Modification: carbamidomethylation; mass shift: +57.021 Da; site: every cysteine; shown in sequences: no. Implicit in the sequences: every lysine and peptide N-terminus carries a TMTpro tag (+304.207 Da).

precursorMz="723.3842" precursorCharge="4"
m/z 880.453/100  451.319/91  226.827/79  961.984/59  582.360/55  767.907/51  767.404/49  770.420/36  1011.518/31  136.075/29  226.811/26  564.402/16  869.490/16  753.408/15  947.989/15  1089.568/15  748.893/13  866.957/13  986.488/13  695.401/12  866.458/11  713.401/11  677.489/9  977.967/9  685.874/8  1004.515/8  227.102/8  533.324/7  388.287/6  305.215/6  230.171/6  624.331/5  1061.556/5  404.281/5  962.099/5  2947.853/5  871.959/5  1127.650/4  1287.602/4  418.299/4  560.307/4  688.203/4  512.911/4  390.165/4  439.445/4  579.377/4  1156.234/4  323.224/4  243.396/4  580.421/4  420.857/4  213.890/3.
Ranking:
* VEGELMRPPGYPEYVVGMMK, 99%
Modifications: only the fixed ones
Molecular formula: C118[13C]14H210N26[15N]4O35S3
Calculated mass: 2889.5088 Da
Error: -0.4 ppm
Explained intensity: 64%
Backbone bonds with an ion: 12 of 19
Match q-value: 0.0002
From protein: CheW2 protein (cheW2, Q6MJF0)
Organism: Bdellovibrio bacteriovorus
Explained peaks:
ion	m/z
imm(Y)	136.075
int(PE)	227.102
intact tag	305.215
int(YPE)	390.165
b1	404.281
y1	451.319
b2	533.324
b7^2	560.307
y2	582.360
b10^2	685.874
y3	713.401
b11^2	767.404
b11^2 isotope	767.907
y4	770.420
y5	869.490
b13^2	880.453
b14^2	961.984
b15^2	1011.518
b17^2	1089.568

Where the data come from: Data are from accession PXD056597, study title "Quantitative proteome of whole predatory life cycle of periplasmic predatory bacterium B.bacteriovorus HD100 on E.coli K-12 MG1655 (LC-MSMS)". Organism: Bdellovibrio bacteriovorus HD100. Conditions of this sample: strain: HD100 and K-12 MG1655; material: cell pellet; genotype: wild type; medium: Ca/HEPES buffer. Proteolytic enzyme: trypsin. MS used: Orbitrap Fusion Lumos.